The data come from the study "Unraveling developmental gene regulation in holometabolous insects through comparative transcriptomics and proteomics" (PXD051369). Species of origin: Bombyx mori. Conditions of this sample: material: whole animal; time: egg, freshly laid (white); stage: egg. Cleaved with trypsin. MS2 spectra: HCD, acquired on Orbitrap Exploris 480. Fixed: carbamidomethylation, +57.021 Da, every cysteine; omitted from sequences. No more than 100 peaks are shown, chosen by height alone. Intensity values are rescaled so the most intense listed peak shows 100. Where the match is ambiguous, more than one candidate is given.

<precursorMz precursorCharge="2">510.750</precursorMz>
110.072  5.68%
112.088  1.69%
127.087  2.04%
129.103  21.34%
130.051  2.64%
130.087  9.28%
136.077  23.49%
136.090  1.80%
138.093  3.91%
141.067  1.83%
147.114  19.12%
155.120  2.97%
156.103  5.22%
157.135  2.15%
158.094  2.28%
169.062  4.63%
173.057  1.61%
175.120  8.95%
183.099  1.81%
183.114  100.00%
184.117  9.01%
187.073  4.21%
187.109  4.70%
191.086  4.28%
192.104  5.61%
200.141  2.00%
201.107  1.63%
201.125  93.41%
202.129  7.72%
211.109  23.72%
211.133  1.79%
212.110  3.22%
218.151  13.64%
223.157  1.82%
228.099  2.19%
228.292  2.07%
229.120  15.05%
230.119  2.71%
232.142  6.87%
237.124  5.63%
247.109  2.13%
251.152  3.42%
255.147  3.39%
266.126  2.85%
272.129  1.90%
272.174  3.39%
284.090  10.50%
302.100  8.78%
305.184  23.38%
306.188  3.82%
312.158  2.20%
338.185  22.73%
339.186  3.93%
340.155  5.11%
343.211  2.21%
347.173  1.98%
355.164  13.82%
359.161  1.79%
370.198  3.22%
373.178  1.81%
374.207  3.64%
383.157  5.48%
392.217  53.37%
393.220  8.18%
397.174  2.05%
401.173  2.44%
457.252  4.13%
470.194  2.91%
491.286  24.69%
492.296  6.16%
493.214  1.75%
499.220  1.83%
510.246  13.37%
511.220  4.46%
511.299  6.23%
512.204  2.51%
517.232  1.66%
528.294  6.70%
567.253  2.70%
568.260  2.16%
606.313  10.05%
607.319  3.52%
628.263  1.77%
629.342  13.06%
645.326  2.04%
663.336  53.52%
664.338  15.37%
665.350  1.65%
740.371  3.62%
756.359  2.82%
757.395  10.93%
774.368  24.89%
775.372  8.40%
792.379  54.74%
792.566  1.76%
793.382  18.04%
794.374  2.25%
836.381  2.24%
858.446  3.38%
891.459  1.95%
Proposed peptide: EVEGDVSSAK (99%)
Formula: C41H69N11O19
Theoretical neutral mass: 1019.4771 Da
Bond coverage: 8 of 9
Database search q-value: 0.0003
Protein: T-complex protein 1 subunit theta (791084, A1YM11)
Species: Bombyx mori
Stretches of unproven order: E1-V2
Fragment annotation:
201.125 a2
792.379 y8
663.336 y7
392.217 y4
774.368 y8-H2O
491.286 y5
211.109 b2-H2O
305.184 y3
129.103 y1-H2O
147.114 y1
793.382 y8+i
664.338 y7+i
229.120 b2
218.151 y2
284.090 int(EGD-H2O)
606.313 y6
130.087 y1-NH3
302.100 int(EGD)
775.372 y8-H2O+i
393.220 y4+i
202.129 a2+i
340.155 b3-H2O
187.109 int(VS)
169.062 int(EG-H2O)
187.073 int(EG)
306.188 y3+i
374.207 y4-H2O
607.319 y6+i
401.173 int(VEGD)
397.174 b4-H2O
645.326 y7-H2O
200.141 y2-H2O
359.161 int(GDVS)
173.057 int(GD)